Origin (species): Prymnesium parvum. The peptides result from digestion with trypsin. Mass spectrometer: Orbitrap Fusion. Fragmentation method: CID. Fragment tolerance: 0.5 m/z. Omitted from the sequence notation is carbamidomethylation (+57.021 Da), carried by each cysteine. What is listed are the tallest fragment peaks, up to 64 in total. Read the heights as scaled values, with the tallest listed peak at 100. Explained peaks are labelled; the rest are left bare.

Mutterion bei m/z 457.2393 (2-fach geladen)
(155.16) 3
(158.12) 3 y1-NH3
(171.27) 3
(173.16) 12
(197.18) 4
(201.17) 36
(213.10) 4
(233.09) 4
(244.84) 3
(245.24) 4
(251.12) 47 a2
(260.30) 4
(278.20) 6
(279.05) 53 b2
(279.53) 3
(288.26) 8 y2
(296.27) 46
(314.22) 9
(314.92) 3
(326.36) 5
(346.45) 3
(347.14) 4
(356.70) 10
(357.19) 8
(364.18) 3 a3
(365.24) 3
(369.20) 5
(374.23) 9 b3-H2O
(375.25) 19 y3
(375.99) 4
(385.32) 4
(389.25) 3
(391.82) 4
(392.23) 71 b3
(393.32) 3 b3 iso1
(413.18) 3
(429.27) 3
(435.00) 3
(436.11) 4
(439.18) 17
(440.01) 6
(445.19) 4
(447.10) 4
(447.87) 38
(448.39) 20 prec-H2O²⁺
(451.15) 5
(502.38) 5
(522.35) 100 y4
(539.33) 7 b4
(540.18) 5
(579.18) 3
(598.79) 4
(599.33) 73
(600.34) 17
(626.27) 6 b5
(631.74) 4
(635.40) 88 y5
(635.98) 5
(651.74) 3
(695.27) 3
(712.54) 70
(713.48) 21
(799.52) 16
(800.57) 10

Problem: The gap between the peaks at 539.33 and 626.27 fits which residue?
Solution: For a gap of 86.94, the match is serine (S), with residue mass 87.03.

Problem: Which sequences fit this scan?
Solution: DYIFSLR
Certainty: probable, 90%

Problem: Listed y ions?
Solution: y2, y3, y4 and y5.

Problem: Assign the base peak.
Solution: The identity of the m/z 522.35 peak is y4: the last 4 residues (FSLR), charge 1+.

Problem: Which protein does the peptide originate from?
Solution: Distal membrane arm assembly complex 2-like protein (AB1Y20_006251, A0AB34J242), residues 134 to 140.